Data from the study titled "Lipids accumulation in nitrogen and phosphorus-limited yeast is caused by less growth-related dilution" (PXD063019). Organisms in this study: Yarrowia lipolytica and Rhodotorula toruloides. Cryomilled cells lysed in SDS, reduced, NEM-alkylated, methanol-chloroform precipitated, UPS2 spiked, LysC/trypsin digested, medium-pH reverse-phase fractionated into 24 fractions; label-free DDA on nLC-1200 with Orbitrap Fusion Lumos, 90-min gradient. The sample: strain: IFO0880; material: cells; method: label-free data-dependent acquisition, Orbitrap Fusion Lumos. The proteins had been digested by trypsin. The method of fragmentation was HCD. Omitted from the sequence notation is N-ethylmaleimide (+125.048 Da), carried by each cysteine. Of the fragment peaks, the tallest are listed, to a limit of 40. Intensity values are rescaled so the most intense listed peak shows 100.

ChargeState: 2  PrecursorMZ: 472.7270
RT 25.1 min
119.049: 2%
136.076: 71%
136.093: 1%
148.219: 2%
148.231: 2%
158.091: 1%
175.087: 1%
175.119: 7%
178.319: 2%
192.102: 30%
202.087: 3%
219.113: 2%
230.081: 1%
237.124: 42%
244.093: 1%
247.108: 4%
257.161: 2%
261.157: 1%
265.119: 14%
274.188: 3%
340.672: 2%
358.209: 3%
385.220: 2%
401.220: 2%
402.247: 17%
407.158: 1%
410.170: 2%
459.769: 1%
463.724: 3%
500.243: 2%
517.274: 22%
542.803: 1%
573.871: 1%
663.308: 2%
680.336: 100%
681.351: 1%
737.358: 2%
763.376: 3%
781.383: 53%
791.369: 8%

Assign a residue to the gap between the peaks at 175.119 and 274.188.
Between the peaks lies a gap of 99.069, matching valine (V), for which the residue mass is 99.068.

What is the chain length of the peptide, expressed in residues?
7 residues long.

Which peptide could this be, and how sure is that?
YTYDQVR
Estimated confidence: 0.99
Other contenders: none in contention

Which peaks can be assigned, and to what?
y1 175.119, y2 274.188, y3 402.247, y4 517.274, y5 680.336, y5++ 340.672, y6 781.383, b2 265.119, y1-NH3 158.091, y2-NH3 257.161, y3-NH3 385.220, y4-NH3 500.243, y5-NH3 663.308, y6-H2O 763.376, b2-H2O 247.108, b3-H2O 410.170, a2 237.124, parent-H2O++ 463.724, internal DQ 244.093, internal YDQ 407.158, imm Y 136.076

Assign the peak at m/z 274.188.
At m/z 274.188: y2, corresponding to the last 2 residues (VR), charge 1+.

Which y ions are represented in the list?
y1, y2, y3, y4, y5 and y6.

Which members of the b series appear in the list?
b2.